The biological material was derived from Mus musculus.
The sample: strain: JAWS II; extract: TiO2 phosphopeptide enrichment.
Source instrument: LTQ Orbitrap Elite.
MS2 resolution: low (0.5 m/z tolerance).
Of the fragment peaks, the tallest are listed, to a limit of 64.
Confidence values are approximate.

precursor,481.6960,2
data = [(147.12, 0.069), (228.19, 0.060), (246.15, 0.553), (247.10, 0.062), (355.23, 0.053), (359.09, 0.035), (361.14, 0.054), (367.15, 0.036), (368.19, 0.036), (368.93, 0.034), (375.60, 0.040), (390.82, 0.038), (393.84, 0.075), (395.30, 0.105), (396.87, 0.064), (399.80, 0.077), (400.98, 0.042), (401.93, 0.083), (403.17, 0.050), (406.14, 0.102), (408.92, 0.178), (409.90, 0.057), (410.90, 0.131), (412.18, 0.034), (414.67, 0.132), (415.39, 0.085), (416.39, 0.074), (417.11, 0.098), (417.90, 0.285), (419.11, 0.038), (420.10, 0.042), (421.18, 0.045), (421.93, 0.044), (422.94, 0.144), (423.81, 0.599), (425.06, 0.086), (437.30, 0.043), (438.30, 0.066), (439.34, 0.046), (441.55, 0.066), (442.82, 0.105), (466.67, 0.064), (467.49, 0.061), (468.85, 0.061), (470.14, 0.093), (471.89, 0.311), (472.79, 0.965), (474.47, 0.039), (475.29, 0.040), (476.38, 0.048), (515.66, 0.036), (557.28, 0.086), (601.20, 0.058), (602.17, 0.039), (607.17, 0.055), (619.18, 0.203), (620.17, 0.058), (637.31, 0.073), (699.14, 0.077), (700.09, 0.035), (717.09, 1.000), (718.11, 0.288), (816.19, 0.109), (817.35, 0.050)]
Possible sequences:
1. MDRS[Phospho]M[Oxidation]VK (fair, 80%)
2. M[Oxidation]DRS[Phospho]MVK (speculative, 20%)
Protein: Coiled-coil domain-containing protein 190 (Ccdc190, Q3URK1) | Protein positions: 1-7 | Observed mass: 961.377 Da
Interpreted peaks (first sequence): y(1) 147.12, y(2)-H2O 228.19, y(2) 246.15, parent-H2O++ 472.79, b(5)-H3PO4 619.18, b(5)-H3PO4 isotope 620.17, b(5) 717.09, b(5) isotope 718.11, b(6) 816.19, b(6) isotope 817.35